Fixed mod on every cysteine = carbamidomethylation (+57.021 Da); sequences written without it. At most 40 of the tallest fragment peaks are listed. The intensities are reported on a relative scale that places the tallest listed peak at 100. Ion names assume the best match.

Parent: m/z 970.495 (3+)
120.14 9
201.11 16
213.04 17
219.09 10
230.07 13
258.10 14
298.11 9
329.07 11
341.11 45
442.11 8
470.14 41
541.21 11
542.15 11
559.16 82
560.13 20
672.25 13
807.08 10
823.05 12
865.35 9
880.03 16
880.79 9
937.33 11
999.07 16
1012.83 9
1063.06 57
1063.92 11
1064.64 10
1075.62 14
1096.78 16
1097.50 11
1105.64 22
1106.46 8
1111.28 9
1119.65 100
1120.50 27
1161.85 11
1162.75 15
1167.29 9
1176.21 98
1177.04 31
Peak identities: y2-18 201.11, y2 219.09, b3-18 298.11, y3-18 329.07, y5-18 541.21, y5-17 542.15, y5 559.16, y5 isotope 560.13, y6 672.25, b18(2+) 999.07, b19(2+) 1063.06, b20(2+) 1119.65, b21-18(2+) 1167.29, b21(2+) 1176.21
Top candidate: DSLYSQIEHITGVRPTAQQLLPDQEA (toss-up)
Neutral mass: 2908.463 Da

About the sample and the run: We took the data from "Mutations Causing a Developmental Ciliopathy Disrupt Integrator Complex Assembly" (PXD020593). Organisms in this study: Drosophila melanogaster and Homo sapiens. Experimental condition: strain: S2. The digesting enzyme was trypsin. These spectra were measured on Orbitrap Fusion. Fragments were measured at unit resolution, so match them within 0.5 m/z.